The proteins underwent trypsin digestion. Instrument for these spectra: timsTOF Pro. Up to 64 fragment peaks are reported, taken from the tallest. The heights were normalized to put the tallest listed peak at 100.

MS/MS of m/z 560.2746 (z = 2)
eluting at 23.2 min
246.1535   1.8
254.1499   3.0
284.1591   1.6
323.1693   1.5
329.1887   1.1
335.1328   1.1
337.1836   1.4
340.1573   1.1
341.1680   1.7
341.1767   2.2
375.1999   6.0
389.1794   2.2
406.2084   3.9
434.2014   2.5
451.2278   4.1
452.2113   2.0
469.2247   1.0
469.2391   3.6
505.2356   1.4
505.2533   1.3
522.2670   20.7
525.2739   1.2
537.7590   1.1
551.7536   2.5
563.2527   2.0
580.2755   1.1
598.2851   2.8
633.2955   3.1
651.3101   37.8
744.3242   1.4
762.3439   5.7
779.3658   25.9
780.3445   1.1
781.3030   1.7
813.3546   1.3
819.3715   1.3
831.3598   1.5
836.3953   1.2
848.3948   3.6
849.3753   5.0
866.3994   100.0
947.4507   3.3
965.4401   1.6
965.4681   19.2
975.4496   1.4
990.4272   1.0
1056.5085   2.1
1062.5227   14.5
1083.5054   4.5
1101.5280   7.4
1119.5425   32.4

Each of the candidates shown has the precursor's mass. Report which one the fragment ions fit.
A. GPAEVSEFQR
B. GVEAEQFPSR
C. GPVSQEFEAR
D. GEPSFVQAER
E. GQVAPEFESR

Best fit: C
Matched b and y ions per candidate: 2 for A, 1 for B, 12 for C, 2 for D and 1 for E.

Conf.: 0.99
Interpreted peaks:
* 246.15 = y2
* 254.15 = b3
* 284.16 = int. PVS
* 323.17 = b4-H2O
* 341.18 = b4
* 375.20 = y3
* 451.23 = b5-H2O
* 452.21 = b5-NH3
* 469.24 = b5
* 505.24 = y4-NH3
* 522.27 = y4
* 551.75 = p-NH3++
* 580.28 = b6-H2O
* 598.29 = b6
* 633.30 = y5-H2O
* 651.31 = y5
* 762.34 = y6-NH3
* 779.37 = y6
* 848.39 = y7-H2O
* 849.38 = y7-NH3
* 866.40 = y7
* 947.45 = y8-H2O
* 965.47 = y8
* 1062.52 = y9
* 1119.54 = p